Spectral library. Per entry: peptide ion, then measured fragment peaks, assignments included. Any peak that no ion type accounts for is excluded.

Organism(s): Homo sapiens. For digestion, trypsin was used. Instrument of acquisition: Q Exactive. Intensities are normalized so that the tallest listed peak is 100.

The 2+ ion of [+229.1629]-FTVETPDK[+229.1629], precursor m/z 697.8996
<pre>
173.129/3 TV-CO internal
201.124/3 TV internal
213.087/2 PD internal
230.170/100 cleaved tag
349.244/19 a1
359.250/1 y1-NH3
376.276/66 y1
377.238/30 b1
450.290/6 a2
460.278/4 b2-H2O
474.275/2 y2-NH3
478.286/33 b2
491.303/3 y2
549.359/9 a3
559.345/4 b3-H2O
577.355/18 b3
588.355/49 y3
678.402/7 a4
688.897/5 prec-H2O^2
689.403/19 y4
706.396/40 b4
779.449/6 a5
789.435/4 b5-H2O
800.436/4 y5-H2O
807.444/22 b5
818.446/12 y5
917.515/7 y6
1000.552/1 y7-H2O
1001.518/1 b7-H2O
1018.557/12 y7
1019.527/12 b7
</pre>
Confidence: 99%

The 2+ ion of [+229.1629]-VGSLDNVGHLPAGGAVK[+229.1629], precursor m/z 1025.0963
<pre>
110.071/25 imm H
195.088/7 GH internal
223.155/6 HL-CO internal
230.170/100 cleaved tag
251.150/4 HL internal
283.140/6 PAGG internal
294.157/4 VGH internal
301.244/18 a1
308.171/5 GHL internal
329.239/25 b1
354.177/18 PAGGA internal
376.276/44 y1
386.260/15 b2
408.200/3 NVGH internal
445.298/12 a3
453.246/5 PAGGAV internal
455.284/4 b3-H2O
473.292/24 b3
475.344/19 y2
546.382/6 y3
558.381/8 a4
586.376/11 b4
603.403/11 y4
660.423/16 y5
701.404/71 b5
731.462/12 y6
787.450/10 a6
798.424/5 b6-NH3
815.447/56 b6
828.515/100 y7
886.521/19 a7
914.515/21 b7
941.598/15 y8
954.506/3 b8-NH3
971.536/45 b8
1080.602/33 a9
1091.573/4 b9-NH3
1108.596/38 b9
1135.685/5 y10
1193.682/7 a10
1221.678/6 b10
</pre>
Confidence: 99%

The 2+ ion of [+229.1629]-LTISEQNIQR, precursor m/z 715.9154
<pre>
101.071/7 imm Q
175.119/37 y1
199.072/3 SE-H2O internal
217.082/3 SE internal
230.170/100 cleaved tag
243.108/6 QN internal
286.151/8 y2-NH3
303.177/3 y2
315.260/24 a1
343.254/23 b1
416.261/3 y3
426.291/2 b2-H2O
444.302/19 b2
459.185/2 SEQN internal
513.280/6 y4-NH3
529.391/3 a3
557.386/21 b3
626.412/6 b4-H2O
644.418/16 b4
658.367/13 y5
745.464/3 a5
755.444/3 b5-H2O
773.466/15 b5
787.401/3 y6
873.530/3 a6
874.437/12 y7
901.512/14 b6
987.525/10 y8
1015.563/22 b7
1088.573/32 y9
</pre>
Confidence: 99%

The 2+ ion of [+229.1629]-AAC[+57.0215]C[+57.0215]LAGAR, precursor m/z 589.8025
<pre>
112.087/12 imm R-NH3
133.043/42 imm C(cam)
158.093/32 y1-NH3
175.119/63 y1
229.130/8 y2-NH3
230.170/100 cleaved tag
273.213/19 a1
286.151/14 y3-NH3
301.208/34 b1
303.178/10 y3
344.250/9 a2
345.159/9 C[+57.0215]LA internal
357.189/12 y4-NH3
372.245/29 b2
374.215/12 y4
392.107/16 AC[+57.0215]C[+57.0215] internal
434.153/13 C[+57.0215]C[+57.0215]L internal
487.299/10 y5
504.282/15 a3
505.191/11 AC[+57.0215]C[+57.0215]L internal
532.277/43 b3
647.333/9 y6
664.313/42 a4
692.309/61 b4
777.398/21 a5
805.394/23 b5
807.365/11 y7
876.432/12 b6
878.401/21 y8
933.456/12 b7
</pre>
Confidence: 99%